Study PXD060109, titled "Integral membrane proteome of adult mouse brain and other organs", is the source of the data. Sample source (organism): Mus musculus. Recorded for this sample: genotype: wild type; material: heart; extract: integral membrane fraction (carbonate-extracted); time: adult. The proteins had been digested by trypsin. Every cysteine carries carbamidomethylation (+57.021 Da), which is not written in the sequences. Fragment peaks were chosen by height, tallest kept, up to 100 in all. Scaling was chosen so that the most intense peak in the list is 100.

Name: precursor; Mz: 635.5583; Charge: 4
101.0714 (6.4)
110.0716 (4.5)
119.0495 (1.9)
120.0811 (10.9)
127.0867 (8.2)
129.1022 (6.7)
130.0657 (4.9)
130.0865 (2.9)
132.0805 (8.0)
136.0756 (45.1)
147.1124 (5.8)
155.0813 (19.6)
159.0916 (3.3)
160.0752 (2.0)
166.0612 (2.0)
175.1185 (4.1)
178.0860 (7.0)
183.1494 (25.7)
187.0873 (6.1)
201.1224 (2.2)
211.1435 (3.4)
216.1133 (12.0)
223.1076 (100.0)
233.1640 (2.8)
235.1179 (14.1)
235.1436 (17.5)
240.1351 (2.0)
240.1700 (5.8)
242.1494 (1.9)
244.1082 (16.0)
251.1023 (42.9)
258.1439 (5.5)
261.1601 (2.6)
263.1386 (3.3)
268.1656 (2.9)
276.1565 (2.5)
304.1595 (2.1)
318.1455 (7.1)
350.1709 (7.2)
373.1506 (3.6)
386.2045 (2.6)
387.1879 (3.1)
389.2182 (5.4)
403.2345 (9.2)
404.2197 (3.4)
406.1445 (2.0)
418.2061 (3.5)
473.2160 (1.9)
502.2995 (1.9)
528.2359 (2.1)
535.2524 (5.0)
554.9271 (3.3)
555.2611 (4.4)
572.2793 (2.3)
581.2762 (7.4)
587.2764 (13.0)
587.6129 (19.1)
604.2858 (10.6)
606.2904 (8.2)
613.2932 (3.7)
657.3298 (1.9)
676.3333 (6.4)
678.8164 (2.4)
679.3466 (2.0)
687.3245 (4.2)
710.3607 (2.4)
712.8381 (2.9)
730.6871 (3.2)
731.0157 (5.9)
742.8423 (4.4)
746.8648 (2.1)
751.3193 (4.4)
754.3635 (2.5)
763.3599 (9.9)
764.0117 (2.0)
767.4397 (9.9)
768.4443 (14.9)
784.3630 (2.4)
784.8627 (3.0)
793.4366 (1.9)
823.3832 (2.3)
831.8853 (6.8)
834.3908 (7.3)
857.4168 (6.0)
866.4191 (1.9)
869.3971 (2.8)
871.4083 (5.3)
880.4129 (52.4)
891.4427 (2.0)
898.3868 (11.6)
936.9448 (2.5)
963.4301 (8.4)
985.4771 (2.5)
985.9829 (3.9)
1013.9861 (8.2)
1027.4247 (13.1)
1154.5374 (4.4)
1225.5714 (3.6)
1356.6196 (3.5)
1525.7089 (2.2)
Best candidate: SYVYGPIPHTFDRDWVAMQT[Formyl]K
Posterior probability: 0.90
Other candidates: none found
PTMs: formylation on T20; Elemental formula: C117H167N29O33S; Theoretical neutral mass: 2538.2002 Da; Mass error: +1.5 ppm; Matched intensity: 68%; From protein: Cytochrome c oxidase subunit 4 isoform 1, mitochondrial (Cox4i1, P19783); Residues: 123-143; Protein's organism: Mus musculus; Residues the ladder does not order: S1-Y2, F11-D14, W15-V16
What each peak is: {"101.0714": "immonium Q", "110.0716": "immonium H", "120.0811": "immonium F", "127.0867": "internal GP-CO", "129.1022": "y1-H2O", "130.0657": "y2-NH3++", "130.0865": "y1-NH3", "136.0756": "immonium Y", "147.1124": "y1", "155.0813": "internal GP", "159.0916": "immonium W", "183.1494": "internal PI-CO", "211.1435": "internal PI", "223.1076": "a2", "235.1179": "internal PH", "235.1436": "internal YV-CO", "251.1023": "b2", "258.1439": "y2-H2O", "263.1386": "internal YV", "268.1656": "internal GPI", "276.1565": "y2", "318.1455": "internal YGP", "350.1709": "b3", "386.2045": "y3-H2O", "387.1879": "y3-NH3", "404.2197": "y3", "535.2524": "y4", "554.9271": "y13+++", "555.2611": "y13+++ iso1", "587.2764": "y14+++", "587.6129": "y14+++ iso1", "606.2904": "y5", "657.3298": "y16+++", "676.3333": "y17+++", "712.8381": "y11++", "730.6871": "y18+++", "731.0157": "y18+++ iso1", "754.3635": "y12-H2O++", "763.3599": "y12++", "823.3832": "y13-NH3++", "831.8853": "y13++", "871.4083": "y14-H2O++", "880.4129": "y14++", "891.4427": "y7", "936.9448": "y15++", "985.4771": "y16++", "985.9829": "y16++ iso1", "1013.9861": "y17++", "1525.7089": "y12"}